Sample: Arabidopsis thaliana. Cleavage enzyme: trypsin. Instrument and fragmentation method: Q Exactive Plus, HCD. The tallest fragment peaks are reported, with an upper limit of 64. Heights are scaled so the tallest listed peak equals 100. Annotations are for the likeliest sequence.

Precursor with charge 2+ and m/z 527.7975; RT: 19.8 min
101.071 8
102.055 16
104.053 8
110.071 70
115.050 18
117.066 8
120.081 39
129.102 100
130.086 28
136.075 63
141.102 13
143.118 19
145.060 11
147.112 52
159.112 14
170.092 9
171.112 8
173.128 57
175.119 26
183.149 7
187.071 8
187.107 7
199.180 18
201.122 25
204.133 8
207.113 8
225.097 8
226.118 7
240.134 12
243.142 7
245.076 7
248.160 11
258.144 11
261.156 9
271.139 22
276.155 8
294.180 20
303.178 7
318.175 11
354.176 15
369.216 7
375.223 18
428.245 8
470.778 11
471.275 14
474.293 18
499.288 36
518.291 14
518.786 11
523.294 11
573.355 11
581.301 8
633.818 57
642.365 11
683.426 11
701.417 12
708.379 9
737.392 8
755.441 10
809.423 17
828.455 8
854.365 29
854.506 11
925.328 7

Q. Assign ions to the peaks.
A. 101.071 is imm. Q, 102.055 is imm. E, 129.102 is y1-H2O, 130.086 is y1-NH3, 147.112 is y1, 258.144 is y2-H2O, 276.155 is y2, 354.176 is b2, 375.223 is y3, 474.293 is y4, 518.786 is precursor-H2O++, 573.355 is y5, 581.301 is b4, 701.417 is y6

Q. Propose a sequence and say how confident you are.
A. (-17.03)-QK(+114.04)QVVVEK
Posterior probability: 99%
Other contenders: none

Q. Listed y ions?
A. y1, y2, y3, y4, y5 and y6.

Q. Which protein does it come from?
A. Actin-depolymerizing factor 1 (ADF1, Q39250), residues 38 to 45; number of other genes with the same peptide: 2.

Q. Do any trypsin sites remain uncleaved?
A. None.